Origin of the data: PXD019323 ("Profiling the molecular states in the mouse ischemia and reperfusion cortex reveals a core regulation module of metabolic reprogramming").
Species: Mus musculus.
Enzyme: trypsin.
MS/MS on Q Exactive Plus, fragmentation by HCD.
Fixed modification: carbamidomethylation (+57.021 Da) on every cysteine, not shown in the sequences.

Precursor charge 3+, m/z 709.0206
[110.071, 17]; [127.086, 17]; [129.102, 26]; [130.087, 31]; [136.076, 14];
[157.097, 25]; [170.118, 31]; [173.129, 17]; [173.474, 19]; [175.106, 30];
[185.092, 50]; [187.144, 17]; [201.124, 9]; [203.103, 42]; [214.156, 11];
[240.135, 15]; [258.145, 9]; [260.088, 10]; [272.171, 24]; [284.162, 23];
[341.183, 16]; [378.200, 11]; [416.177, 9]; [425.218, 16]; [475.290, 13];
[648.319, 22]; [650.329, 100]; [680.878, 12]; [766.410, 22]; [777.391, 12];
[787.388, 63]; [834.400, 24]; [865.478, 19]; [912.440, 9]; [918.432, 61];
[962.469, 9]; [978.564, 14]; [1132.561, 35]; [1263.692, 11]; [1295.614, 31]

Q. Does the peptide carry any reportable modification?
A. Yes, the peptide bears hydroxyisobutyrylation on K11.

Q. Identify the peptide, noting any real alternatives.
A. TTVGVDGSLYK[+86.0368]MHPQYSR
Confidence: very likely

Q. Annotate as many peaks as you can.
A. y(5) (650.329), y(6) (787.388), y(7) (918.432), b(2)-H2O (185.092), b(2) (203.103), y(8) (1132.561), y(9) (1295.614), a(2) (175.106), internal-VG-CO (129.102), internal-VG (157.097), y(13)++ (834.400), b(3)-H2O (284.162), y(9)++ (648.319), internal-TV-CO (173.129), immonium H (110.071), b(4)-H2O (341.183), y(3) (425.218), internal-TVG-H2O (240.135), immonium Y (136.076), internal-DGS (260.088), internal-TVG (258.145), internal-TV (201.124), y(15)++ (912.440)

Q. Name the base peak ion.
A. m/z 650.329: y(5), the last 5 residues (PQYSR), charge 1+.